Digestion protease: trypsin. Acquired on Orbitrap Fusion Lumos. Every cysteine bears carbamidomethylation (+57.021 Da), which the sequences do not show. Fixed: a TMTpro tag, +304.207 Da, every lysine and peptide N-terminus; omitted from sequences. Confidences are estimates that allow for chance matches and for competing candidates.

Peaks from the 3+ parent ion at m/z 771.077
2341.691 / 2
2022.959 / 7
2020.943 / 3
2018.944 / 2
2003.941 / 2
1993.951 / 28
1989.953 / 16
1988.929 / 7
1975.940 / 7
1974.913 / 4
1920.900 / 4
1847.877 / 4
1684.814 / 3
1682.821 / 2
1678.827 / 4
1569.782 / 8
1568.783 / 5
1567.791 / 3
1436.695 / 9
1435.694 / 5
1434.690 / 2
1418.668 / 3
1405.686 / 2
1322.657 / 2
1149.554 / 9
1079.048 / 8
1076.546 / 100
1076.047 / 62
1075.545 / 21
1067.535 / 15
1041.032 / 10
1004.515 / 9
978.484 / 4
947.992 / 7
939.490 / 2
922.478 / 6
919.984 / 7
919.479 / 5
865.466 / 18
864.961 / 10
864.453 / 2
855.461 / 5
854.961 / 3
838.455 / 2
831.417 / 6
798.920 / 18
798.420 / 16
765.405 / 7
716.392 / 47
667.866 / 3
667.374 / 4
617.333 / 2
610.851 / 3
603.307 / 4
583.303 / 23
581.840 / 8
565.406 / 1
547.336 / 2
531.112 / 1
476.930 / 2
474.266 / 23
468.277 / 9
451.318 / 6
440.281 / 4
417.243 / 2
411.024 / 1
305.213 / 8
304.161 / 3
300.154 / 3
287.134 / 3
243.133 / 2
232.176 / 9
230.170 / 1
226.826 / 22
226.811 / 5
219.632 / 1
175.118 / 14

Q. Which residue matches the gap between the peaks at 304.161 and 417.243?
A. Observed difference: 113.082. Matching residue: leucine or isoleucine (L/I). Residue mass: 113.084.

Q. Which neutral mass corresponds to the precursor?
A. 2310.209 Da [(m/z − 1.00728) × 3].

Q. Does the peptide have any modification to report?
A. Negative.

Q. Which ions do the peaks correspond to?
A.
716.392 y6
474.266 y4
583.303 b2
865.466 y12++ isotope
798.920 b8++ isotope
798.420 b8++
175.118 y1
864.961 y12++
468.277 b1
1149.554 y10
581.840 b4++
305.213 whole tag
919.984 b10++ isotope
947.992 b11++
765.405 p-NH3+++
922.478 y13++
831.417 y7
919.479 b10++
855.461 b9++ isotope
603.307 y5
978.484 y8
667.374 b6++
440.281 a1
854.961 b9++
287.134 y2-NH3
304.161 y2
300.154 internal-LEG
417.243 y3

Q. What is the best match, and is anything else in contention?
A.
1. YDFKGNFDLEGLER, 0.99